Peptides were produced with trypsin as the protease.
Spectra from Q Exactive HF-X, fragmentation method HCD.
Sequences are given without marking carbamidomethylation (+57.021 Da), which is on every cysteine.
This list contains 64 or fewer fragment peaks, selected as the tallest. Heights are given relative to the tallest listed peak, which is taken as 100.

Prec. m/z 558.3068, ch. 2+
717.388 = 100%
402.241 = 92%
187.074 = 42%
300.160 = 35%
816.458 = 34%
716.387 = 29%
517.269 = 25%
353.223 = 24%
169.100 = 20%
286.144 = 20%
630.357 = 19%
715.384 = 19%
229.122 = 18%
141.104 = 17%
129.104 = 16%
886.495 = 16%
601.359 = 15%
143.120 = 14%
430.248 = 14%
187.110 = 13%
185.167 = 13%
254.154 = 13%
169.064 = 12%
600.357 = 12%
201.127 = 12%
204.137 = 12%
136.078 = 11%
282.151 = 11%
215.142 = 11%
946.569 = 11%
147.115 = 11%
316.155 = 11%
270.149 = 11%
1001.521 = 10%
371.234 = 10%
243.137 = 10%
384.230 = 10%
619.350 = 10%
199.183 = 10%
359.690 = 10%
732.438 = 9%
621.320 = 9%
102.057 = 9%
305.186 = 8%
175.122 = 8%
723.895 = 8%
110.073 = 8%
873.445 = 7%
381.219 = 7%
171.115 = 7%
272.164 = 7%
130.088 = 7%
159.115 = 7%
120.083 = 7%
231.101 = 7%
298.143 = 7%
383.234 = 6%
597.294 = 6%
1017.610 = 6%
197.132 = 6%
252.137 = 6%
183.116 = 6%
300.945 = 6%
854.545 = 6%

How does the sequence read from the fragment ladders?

Precursor: m/z 558.3068; charge: 2+; neutral mass: 1114.599 Da.

y-ion ladder, read starting at the C-terminus, from H2O plus a proton (19.018):
y1 147.115: +128.097 = K
y2 204.137: +57.022 = G
y3 305.186: +101.049 = T
y4 402.241: +97.055 = P
y5 517.269: +115.028 = D
y6 630.357: +113.088 = L/I
y7 717.388: +87.031 = S
y8 816.458: +99.070 = V
What remains between the final y ion and the whole peptide (MH+)? 299.15 = a gap that could be L/I + W

b fragments, read from the N-terminus, starting with one proton (1.007):
b? 187.074: +186.067 = a gap that could be W, or A + D, or E + G
b? 300.160: +113.086 = L/I

What the steps support is <186.067>LVSLDPTGK; they leave the rest open. Mass does not tell L from I, so L stands for either.

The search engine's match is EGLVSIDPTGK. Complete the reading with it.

186.067: EG, 186.064 by calculation
Total: 1114.587 Da calculated, 1114.599 Da from the precursor.

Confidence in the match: 0.99
Ion assignments: 717.388 = y7, 402.241 = y4, 187.074 = b2, 300.160 = b3, 816.458 = y8, 517.269 = y5, 630.357 = y6, 229.122 = internal-ID, 129.104 = y1-H2O, 143.120 = internal-GL-CO, 187.110 = y2-NH3, 169.064 = b2-H2O, 201.127 = internal-SI, 204.137 = y2, 282.151 = b3-H2O, 147.115 = y1, 316.155 = internal-SID, 384.230 = y4-H2O, 102.057 = a1, 305.186 = y3, 381.219 = b4-H2O, 171.115 = internal-GL, 272.164 = a3, 130.088 = y1-NH3, 298.143 = internal-SID-H2O, 183.116 = internal-SI-H2O